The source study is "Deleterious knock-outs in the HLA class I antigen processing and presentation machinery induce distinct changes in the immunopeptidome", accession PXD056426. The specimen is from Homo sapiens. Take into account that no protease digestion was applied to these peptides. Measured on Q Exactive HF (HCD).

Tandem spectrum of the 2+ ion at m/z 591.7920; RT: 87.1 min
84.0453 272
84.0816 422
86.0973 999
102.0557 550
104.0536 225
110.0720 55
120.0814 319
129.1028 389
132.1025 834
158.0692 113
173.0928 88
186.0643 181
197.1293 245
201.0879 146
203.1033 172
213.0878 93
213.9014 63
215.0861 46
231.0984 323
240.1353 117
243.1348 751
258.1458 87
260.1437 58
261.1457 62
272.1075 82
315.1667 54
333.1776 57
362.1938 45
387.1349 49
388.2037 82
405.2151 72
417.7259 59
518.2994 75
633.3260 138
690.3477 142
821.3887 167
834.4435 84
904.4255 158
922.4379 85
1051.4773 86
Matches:
  KEFLDGMTEL: 0.99
Modified residues: none | Formula: C52H83N11O18S | Theoretical neutral mass: 1181.5638 Da | Precursor error: +4.7 ppm | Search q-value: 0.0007 | Protein's organism: Homo sapiens | Observed mass: 1181.569 Da | Order taken from the database: K1-E2
Peak labels:
mz,ion
84.0453,immonium E-H2O
84.0816,immonium K-NH3
86.0973,immonium L/I
102.0557,immonium E
104.0536,immonium M
120.0814,immonium F
132.1025,y1
203.1033,internal-TE-CO
213.0878,internal-TE-H2O
231.0984,internal-TE
240.1353,b2-H2O
243.1348,y2-H2O
258.1458,b2
261.1457,y2
362.1938,y3
405.2151,b3
518.2994,b4
633.3260,b5
690.3477,b6
821.3887,b7
904.4255,b8-H2O
922.4379,b8
1051.4773,b9